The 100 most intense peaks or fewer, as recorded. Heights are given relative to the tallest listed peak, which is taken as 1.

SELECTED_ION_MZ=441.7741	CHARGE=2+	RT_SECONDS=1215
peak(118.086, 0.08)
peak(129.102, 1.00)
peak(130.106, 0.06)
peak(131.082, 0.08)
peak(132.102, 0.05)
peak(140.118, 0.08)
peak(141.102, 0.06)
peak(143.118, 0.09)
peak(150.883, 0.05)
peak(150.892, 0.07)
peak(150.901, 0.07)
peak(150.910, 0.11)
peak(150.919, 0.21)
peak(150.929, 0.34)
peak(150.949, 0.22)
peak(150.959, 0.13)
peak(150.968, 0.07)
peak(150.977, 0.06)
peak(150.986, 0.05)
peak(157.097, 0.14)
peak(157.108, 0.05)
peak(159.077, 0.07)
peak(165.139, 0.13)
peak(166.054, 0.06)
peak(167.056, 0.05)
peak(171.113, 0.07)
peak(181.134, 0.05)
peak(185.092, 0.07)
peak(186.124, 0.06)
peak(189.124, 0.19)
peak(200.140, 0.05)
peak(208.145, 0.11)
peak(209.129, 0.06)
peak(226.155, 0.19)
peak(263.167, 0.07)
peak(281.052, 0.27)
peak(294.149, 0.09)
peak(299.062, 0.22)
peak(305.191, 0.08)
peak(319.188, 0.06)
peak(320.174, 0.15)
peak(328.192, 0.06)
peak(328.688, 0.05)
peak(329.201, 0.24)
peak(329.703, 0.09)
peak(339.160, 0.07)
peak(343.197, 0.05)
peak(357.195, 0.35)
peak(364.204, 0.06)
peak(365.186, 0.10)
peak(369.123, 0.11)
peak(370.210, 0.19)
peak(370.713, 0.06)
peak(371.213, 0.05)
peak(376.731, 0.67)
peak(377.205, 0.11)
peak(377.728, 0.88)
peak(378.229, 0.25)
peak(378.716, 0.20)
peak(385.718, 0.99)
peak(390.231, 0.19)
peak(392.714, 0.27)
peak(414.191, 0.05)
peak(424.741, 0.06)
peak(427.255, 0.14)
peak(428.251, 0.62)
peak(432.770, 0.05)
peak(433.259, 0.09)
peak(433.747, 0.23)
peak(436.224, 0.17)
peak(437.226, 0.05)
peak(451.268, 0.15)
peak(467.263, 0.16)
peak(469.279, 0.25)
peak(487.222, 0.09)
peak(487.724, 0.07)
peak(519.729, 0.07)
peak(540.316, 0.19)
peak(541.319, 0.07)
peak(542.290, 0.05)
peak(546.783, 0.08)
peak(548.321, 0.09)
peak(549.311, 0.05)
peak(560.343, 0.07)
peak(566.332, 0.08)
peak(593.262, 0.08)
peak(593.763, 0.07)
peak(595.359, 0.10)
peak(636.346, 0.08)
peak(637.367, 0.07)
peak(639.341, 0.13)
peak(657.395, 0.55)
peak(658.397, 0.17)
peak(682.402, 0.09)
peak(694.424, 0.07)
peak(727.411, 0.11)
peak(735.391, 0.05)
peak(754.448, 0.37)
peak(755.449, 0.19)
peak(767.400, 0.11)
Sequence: KPPSGKVAV (99%)
Molecular formula: C40H71N11O11
Matched intensity: 31%
Bonds covered: 7 of 8
Taxon: Homo sapiens
Neutral mass: 881.534 Da
Matched peaks:
ion	m/z
y1	118.086
y2	189.124
y6	560.343
y7	657.395
y7²⁺	329.201
y8	754.448
y8²⁺	377.728
b2	226.155
b5	467.263
b6	595.359
b7	694.424
y2-H2O	171.113
b2-H2O	208.145
b2-NH3	209.129
parent-H2O²⁺	432.770
parent-NH3²⁺	433.259
internal-PSGK	370.210
internal-PSGKV	469.279
internal-PSGKVA	540.316
internal-PPSGKV	566.332
y7²⁺ iso1	329.703
internal-PSGK iso1	371.213
y8²⁺ iso1	378.229
internal-PSGKVA iso1	541.319
y7 iso1	658.397
y8 iso1	755.449

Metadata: The sample was sourced from Homo sapiens. The study asks whether HLA class I presents immunogenic cryptic peptides from noncoding genomic regions in ovarian cancer. HLA-I immunopeptidomics combined with RNA sequencing was applied to five metastatic ovarian tumors, and prioritized cryptic peptides were tested for stimulation of autologous CD8+ T cells. Recorded for this sample: clinical group: metastatic ovarian cancer; extract: HLA class I immunopeptidome. Measurement was carried out with no protease digestion. Tandem mass spectra were obtained on Orbitrap Eclipse by means of HCD fragmentation.